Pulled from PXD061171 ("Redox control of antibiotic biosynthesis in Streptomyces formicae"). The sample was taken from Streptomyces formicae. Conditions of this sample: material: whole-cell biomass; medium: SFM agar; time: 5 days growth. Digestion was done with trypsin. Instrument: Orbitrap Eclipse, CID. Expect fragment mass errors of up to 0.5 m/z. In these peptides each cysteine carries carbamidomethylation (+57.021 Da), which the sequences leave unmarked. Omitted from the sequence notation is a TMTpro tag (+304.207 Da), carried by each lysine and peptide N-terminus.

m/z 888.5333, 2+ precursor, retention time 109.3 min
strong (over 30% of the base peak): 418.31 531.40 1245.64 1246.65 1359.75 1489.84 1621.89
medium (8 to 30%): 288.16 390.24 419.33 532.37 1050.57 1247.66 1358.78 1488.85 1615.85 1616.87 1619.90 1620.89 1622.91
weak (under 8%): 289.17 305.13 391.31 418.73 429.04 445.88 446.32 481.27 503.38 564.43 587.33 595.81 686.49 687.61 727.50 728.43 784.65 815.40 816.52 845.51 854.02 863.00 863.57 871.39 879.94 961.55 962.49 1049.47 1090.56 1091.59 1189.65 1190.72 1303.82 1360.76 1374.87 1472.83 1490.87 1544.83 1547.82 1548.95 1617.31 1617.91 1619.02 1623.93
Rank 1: LLPVYAEVLADLR (confident, 99%)
Molecular formula: C77[13C]7H139N17[15N]2O22
Intensity explained: 31%
Bonds covered: 7 of 12
Measured neutral mass: 1775.052 Da
Order not fixed by the main ion series: P3-V4, Y5-A6, L9-D11, L12-R13
What each peak is:
  288.16 y2
  390.24 a1
  418.31 b1
  503.38 a2
  531.40 b2
  532.37 b2 isotope
  587.33 y5
  686.49 y6
  687.61 y6 isotope
  727.50 b4
  728.43 b4 isotope
  815.40 y7
  961.55 b6
  1049.47 y9
  1090.56 b7
  1189.65 b8
  1245.64 y11
  1358.78 y12
  1488.85 b11